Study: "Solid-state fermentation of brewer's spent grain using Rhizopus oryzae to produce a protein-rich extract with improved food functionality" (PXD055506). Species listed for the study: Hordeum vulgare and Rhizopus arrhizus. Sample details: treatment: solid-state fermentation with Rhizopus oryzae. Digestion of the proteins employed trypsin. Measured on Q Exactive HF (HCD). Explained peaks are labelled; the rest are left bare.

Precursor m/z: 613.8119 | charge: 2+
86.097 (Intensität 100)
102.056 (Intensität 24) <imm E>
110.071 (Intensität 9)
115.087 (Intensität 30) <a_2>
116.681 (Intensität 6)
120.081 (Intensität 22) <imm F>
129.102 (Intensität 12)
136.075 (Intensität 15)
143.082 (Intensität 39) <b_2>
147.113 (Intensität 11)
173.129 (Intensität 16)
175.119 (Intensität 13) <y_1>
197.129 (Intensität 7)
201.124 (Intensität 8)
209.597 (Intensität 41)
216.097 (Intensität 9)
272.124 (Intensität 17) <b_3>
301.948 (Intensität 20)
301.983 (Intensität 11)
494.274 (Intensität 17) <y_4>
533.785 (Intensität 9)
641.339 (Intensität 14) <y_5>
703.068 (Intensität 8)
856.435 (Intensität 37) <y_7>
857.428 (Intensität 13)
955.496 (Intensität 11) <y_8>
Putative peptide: AAEVSQFFATR (prob. 0.99)
Modified residues: none
Chemical formula: C55H83N15O17
Precursor error: +0.1 ppm
Bond coverage: 6 of 10
Observed mass: 1225.609 Da
Order not fixed by the main ion series: S5-Q6, F8-T10